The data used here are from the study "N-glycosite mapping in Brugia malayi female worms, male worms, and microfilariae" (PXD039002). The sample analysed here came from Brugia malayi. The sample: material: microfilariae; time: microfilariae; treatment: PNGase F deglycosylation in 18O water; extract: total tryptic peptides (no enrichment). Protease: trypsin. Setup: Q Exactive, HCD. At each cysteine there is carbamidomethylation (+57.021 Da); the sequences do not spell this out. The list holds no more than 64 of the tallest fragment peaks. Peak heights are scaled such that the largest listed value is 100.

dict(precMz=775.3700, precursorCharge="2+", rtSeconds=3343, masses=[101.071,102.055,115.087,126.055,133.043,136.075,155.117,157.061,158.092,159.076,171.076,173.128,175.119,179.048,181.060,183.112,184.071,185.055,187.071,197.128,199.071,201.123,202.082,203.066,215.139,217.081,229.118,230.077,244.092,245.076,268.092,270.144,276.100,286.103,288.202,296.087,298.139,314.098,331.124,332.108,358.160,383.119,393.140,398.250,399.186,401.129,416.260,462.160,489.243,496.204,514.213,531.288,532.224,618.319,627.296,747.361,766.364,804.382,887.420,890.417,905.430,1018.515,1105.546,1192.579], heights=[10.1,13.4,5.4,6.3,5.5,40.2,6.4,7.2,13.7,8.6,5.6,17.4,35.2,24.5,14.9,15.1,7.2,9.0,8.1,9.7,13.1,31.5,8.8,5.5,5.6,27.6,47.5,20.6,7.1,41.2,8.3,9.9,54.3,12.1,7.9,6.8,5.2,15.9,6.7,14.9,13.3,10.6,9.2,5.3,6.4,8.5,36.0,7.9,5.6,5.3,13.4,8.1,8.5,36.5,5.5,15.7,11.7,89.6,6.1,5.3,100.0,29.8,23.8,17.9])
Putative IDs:
1. IDESSLTGESDQIR (0.99)
PTMs: none
Calculated mass: 1548.7267 Da
Error: -0.8 ppm
Explained intensity: 69%
Cleavages seen: 12 of 13
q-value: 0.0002
Organism: Brugia malayi
Observed mass: 1548.725 Da
Stretches of unproven order: I1-D2
Ions assigned:
| m/z | ion |
|---|---|
| 175.12 | y(1) |
| 288.20 | y(2) |
| 416.26 | y(3) |
| 531.29 | y(4) |
| 618.32 | y(5) |
| 747.36 | y(6) |
| 804.38 | y(7) |
| 905.43 | y(8) |
| 1018.52 | y(9) |
| 1105.55 | y(10) |
| 1192.58 | y(11) |
| 229.12 | b(2) |
| 358.16 | b(3) |
| 532.22 | b(5) |
| 158.09 | y(1)-NH3 |
| 398.25 | y(3)-H2O |
| 887.42 | y(8)-H2O |
| 514.21 | b(5)-H2O |
| 627.30 | b(6)-H2O |
| 201.12 | a(2) |
| 766.36 | parent-H2O 2+ |
| 159.08 | internal-TG |
| 185.06 | internal-SD-H2O |
| 187.07 | internal-GE |
| 197.13 | internal-LT-H2O |
| 199.07 | internal-ES-H2O |
| 203.07 | internal-SD |
| 215.14 | internal-LT |
| 217.08 | internal-ES |
| 244.09 | internal-DQ |
| 245.08 | internal-DE |
| 314.10 | internal-DES-H2O |
| 331.12 | internal-SDQ |
| 332.11 | internal-DES |
| 101.07 | Q immonium |
| 102.06 | E immonium |